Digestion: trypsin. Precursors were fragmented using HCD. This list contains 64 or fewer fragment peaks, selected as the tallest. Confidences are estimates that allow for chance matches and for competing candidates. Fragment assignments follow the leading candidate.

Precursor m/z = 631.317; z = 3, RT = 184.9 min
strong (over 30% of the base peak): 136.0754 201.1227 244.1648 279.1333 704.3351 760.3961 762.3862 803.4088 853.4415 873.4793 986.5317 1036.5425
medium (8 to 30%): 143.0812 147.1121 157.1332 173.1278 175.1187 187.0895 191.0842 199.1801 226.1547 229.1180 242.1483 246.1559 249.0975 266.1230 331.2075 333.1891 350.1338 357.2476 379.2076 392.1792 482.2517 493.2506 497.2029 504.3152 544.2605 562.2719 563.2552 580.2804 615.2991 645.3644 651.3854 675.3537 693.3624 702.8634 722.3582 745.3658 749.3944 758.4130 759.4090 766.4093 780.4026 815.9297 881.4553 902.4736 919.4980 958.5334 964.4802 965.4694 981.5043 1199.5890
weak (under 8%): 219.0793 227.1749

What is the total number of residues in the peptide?
A total of 16 residues.

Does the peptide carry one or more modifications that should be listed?
The answer is no.

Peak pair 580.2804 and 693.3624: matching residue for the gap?
Between the peaks lies a gap of 113.0820, matching leucine or isoleucine (L/I), for which the residue mass is 113.0841.

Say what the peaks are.
y1 147.1121
y2-18 226.1547
y2 244.1648
b2-17 249.0975
b2 266.1230
int(SDF) 350.1338
y3 357.2476
b3 379.2076
y8-18(2+) 482.2517
b4 493.2506
int(SDFF) 497.2029
y4 504.3152
b5-18 562.2719
b5-17 563.2552
b5 580.2804
y5 651.3854
b6-18 675.3537
b6 693.3624
b7-18 762.3862
y6 766.4093
b7 780.4026
y7 853.4415
y8-17 964.4802
y8 981.5043

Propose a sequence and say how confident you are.
QHLNSISMQSDFFLPK (almost certain)

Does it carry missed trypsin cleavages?
The peptide contains none.

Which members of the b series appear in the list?
b2, b3, b4, b5, b6 and b7.

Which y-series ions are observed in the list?
y1, y2, y3, y4, y5, y6, y7 and y8.